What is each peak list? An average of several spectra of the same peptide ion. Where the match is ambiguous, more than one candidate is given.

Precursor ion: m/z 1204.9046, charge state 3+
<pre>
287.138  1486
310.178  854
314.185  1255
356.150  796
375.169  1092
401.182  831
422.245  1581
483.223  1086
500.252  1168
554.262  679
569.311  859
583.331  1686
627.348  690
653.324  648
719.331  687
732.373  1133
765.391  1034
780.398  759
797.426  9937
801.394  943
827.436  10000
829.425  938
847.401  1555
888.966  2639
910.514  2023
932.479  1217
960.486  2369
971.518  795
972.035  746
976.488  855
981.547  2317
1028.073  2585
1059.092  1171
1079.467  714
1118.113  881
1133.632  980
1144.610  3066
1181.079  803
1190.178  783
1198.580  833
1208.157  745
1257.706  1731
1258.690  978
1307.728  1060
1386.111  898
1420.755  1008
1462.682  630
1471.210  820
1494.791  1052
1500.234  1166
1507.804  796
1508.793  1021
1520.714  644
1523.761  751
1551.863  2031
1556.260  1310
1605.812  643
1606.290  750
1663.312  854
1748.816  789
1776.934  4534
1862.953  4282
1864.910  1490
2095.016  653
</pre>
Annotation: 310.178 (y2) | 797.426 (y6) | 910.514 (y7) | 981.547 (y8) | 1144.610 (y9) | 1257.706 (y10) | 1420.755 (y11) | 1507.804 (y12) | 1862.953 (y15) | 2095.016 (y17) | 627.348 (b6) | 314.185 (b6++) | 780.398 (y6-NH3) | 1748.816 (y14-NH3) | 801.394 (b7-H2O) | 356.150 (internal PEE) | 375.169 (internal PYN) | 554.262 (internal YNLY) | 719.331 (internal PEESYL) | 1258.690 (y10 M+1) | 1508.793 (y12 M+1)
Potential peptides:
  DKNVAVF(no2)DTAFHQTMPEESYLYALPYNLYK - 90%
PTMs: nitration on F7
Intensity explained: 37%
Cleavages seen: 11 of 29

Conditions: Sample from Escherichia coli. Fragment ions were generated by HCD.